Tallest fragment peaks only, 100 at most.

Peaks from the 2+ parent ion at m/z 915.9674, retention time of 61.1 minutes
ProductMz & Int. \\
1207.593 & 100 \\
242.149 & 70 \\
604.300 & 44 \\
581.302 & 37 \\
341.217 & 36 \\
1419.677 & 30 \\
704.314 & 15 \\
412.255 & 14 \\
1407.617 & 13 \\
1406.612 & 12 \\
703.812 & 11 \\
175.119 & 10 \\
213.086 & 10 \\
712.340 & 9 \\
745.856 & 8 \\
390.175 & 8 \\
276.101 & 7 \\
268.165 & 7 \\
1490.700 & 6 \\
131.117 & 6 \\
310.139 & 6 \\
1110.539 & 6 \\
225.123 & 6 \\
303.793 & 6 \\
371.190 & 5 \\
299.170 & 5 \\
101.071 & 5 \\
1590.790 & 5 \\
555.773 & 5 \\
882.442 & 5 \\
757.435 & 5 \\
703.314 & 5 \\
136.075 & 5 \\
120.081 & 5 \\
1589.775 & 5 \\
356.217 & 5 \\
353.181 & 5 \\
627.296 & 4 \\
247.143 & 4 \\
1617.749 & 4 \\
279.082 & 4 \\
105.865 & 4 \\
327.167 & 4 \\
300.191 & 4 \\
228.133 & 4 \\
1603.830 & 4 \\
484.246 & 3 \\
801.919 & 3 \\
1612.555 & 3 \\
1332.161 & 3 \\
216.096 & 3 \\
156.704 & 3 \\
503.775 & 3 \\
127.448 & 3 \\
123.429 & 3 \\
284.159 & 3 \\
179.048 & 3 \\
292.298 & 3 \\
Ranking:
#1 IQVAPDPPMGIMPPPDR	99%
Theoretical neutral mass: 1829.9168 Da | Error: +1.9 ppm | Share of listed intensity explained: 72% | Bonds covered: 10 of 16 | Protein match: Far upstream element-binding protein 3-like isoform X1 (LOC116290080, A0A6P8H924) | Protein positions: 145-161 | Measured neutral mass: 1829.920 Da | Stretches of unproven order: I1-Q2, P5-D6, P8-M9, G10-I11, P14-D16
Interpreted peaks: y11 = 1207.593; b2 = 242.149; y11^2 = 604.300; y5 = 581.302; b3 = 341.217; y13 = 1419.677; b4 = 412.255; y1 = 175.119; internal PD = 213.086; y6 = 712.340; y14^2 = 745.856; internal VAP = 268.165; y14 = 1490.700; internal PDP = 310.139; y10 = 1110.539; b2-17 = 225.123; internal QVA = 299.170; Imm-Q = 101.071; y15 13C = 1590.790; y10^2 = 555.773; y8 = 882.442; y15 = 1589.775; internal PPMGIM = 627.296; internal QV = 228.133; y4 = 484.246

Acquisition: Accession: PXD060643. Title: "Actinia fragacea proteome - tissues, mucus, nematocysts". The sample derives from Actinia fragacea. Experimental condition: material: nematocysts; extract: SDT buffer protein extract, trypsin digest. Peptides were produced with trypsin as the protease. What were the spectra measured on? Q Exactive HF.